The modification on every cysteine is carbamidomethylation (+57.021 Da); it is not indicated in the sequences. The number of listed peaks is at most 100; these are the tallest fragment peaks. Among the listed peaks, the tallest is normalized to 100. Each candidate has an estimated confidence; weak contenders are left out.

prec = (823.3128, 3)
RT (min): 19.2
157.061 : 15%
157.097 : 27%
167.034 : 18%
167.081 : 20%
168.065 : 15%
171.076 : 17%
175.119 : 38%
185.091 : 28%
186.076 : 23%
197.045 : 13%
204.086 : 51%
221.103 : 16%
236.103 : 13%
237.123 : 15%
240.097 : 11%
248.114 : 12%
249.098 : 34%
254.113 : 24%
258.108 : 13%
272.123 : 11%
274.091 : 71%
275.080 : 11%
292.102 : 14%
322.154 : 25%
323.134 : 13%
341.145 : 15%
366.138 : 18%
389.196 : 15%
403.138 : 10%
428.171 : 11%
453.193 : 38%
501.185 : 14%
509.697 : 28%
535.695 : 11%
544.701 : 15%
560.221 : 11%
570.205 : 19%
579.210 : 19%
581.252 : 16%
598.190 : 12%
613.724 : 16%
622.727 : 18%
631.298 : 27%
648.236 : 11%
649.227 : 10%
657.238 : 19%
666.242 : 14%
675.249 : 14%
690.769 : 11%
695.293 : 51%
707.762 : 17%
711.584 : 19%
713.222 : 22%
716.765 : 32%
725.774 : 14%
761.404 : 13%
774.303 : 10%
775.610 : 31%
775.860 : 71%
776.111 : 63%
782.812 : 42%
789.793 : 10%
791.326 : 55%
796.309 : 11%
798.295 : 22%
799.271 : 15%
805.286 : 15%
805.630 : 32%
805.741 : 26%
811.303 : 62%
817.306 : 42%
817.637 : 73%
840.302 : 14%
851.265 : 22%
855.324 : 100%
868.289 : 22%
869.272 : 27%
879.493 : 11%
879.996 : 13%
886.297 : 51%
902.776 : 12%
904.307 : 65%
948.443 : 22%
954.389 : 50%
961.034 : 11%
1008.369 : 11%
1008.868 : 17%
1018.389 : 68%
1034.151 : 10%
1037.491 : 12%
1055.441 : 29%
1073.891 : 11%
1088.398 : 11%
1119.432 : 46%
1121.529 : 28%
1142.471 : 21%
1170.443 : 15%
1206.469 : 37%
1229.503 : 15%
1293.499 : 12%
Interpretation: QHM(+15.99)DSDSSPSSSSTYCNQMM(+15.99)R [95%]
Formula: C93H146N30O41S4
Theoretical neutral mass: 2466.9145 Da
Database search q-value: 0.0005
Order taken from the database: H2-S8
Matched peaks: int(SP-28) 157.097, int(SP-18) 167.081, y1 175.119, int(SP) 185.091, b2-18 248.114, b2-17 249.098, int(SSP-18) 254.113, int(SSP) 272.123, int(CN) 275.080, y2 322.154, y3-64 389.196, int(CNQ) 403.138, y6^2 428.171, y3 453.193, b9^2 501.185, y7^2 509.697, b10-18^2 535.695, b10^2 544.701, y8^2 560.221, b11-18^2 579.210, y4 581.252, b5-17 598.190, b12-18^2 622.727, y5-64 631.298, b13-18^2 666.242, b13^2 675.249, y11^2 690.769, y5 695.293, b6-17 713.222, b14-18^2 716.765, b14^2 725.774, y13-17^2 774.303, y13^2 782.812, y6-64 791.326, b15-18^2 798.295, b7-18 799.271, precursor-18^3 817.306, precursor-17^3 817.637, y6 855.324, b8-18 886.297, b8 904.307, y7-64 954.389, b18^2 1008.369, b18^2 13C 1008.868, y7 1018.389, y8-64 1055.441, b19^2 1073.891, b10 1088.398, y8 1119.432, y9-64 1142.471, y20^2 1170.443, y9 1206.469, y10-64 1229.503, y10 1293.499

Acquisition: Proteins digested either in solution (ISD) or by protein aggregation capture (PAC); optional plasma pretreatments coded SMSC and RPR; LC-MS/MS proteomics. Protease: trypsin. Peptide fragmentation: HCD.